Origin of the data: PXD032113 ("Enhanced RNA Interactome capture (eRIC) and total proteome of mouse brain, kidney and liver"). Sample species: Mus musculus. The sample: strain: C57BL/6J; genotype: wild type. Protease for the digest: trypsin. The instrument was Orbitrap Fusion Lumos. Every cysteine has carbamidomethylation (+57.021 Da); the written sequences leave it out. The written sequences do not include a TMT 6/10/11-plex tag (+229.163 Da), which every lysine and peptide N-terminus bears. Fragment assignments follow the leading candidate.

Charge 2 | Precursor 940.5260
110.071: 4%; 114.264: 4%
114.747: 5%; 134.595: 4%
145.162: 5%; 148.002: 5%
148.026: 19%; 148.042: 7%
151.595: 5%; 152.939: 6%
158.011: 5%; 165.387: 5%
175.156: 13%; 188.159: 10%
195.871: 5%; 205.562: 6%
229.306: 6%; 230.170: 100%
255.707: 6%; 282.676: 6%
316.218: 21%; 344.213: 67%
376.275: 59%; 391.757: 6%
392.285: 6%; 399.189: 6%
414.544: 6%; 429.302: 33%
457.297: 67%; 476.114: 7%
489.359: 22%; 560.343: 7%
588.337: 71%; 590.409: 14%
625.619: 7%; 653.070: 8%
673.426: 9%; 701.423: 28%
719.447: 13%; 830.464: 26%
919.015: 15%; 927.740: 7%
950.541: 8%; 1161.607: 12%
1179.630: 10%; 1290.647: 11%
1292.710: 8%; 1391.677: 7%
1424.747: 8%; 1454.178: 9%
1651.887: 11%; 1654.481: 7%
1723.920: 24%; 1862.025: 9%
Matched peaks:
376.275: y1+
489.359: y2+
590.409: y3+
719.447: y4+
1179.630: y8+
1292.710: y9+
344.213: b1+
457.297: b2+
588.337: b3+
701.423: b4+
830.464: b5+
1161.607: b8+
1290.647: b9+
316.218: a1+
429.302: a2+
560.343: a3+
673.426: a4+
230.170: cleaved tag
Possible sequences:
1. NLMIETTEETIK (99%)
Mods: only the fixed ones | Formula: C76[13C]8H144N16[15N]2O27S | Calculated mass: 1879.0378 Da | Mass error: -0.2 ppm | Cleavages seen: 9 of 11 | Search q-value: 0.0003 | Protein match: RNA-binding protein 47 (Rbm47, Q91WT8) | Location: 252-263 | Species: Mus musculus | Measured neutral mass: 1879.037 Da | Stretches of unproven order: T6-E8